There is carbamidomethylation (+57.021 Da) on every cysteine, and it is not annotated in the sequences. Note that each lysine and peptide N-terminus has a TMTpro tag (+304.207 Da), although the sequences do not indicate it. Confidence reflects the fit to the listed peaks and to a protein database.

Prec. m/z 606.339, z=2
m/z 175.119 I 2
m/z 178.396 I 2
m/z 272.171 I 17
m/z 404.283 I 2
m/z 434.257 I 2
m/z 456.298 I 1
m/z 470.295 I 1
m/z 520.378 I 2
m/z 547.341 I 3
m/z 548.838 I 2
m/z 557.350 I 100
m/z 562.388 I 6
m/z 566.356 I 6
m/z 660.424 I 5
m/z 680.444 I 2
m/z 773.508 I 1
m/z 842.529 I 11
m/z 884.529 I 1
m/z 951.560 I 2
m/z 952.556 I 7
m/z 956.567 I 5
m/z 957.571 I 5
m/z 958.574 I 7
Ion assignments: 175.119 = y1 +R, 272.171 = y2 +P, 434.257 = b1 +E, 547.341 = b2 +L, 660.424 = b3 +I, 773.508 = b4 +L, 680.444 = y6-H3PO4, 842.529 = b5-H3PO4, 557.350 = p-H3PO4++
Putative IDs:
1) ELILS[Phospho]PR (secure, 99%)
Modified residues: phosphorylation on S5; Chemical formula: C45[13C]7H92N11[15N]2O17P; Bonds covered: 6 of 6; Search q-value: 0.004; Specificity: one end was not made by the enzyme

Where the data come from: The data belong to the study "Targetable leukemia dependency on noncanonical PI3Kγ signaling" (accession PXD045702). Origin (species): Homo sapiens. Proteolytic enzyme: trypsin. The measurements used Orbitrap Fusion Lumos as the mass spectrometer and HCD for fragmentation.